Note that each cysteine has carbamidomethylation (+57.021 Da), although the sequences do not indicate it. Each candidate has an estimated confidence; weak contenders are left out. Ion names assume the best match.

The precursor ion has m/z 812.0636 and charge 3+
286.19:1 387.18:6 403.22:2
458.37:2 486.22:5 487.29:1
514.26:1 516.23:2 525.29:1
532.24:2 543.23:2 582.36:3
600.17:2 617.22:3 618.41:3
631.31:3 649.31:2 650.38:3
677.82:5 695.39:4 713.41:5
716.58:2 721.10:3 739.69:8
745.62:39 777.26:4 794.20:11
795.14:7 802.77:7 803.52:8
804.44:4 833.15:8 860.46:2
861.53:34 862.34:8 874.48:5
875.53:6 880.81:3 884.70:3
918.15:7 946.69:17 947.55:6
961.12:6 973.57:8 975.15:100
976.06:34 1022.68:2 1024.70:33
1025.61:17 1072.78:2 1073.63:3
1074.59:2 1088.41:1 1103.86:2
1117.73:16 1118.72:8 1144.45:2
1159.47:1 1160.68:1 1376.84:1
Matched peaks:
| m/z | ion |
|---|---|
| 833.15 | y14 2+ |
| 861.53 | y15 2+ |
| 918.15 | y16 2+ |
| 946.69 | y17 2+ |
| 975.15 | y18 2+ |
| 1024.70 | y19 2+ |
| 1117.73 | y20 2+ |
| 745.62 | y20 3+ |
| 387.18 | b3 |
| 486.22 | b4 |
| 543.23 | b5 |
| 600.17 | b6 |
| 713.41 | b7 |
| 582.36 | b6-H2O |
| 695.39 | b7-H2O |
| 487.29 | b4 13C |
ID: SLWVGGIGPNVS(fo)KDDLEEEFSK, tentative, 55% or SLWVGGIGPNVSKDDLEEEFS(fo)K, doubtful, 25% or another sequence or form, doubtful, 20%
Neutral mass: 2433.169 Da

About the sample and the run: The specimen is from Arabidopsis thaliana. Proteins were cut into peptides with trypsin. Note that the instrument was LTQ Orbitrap Velos. Fragment masses are of low resolution, good to about 0.5 m/z.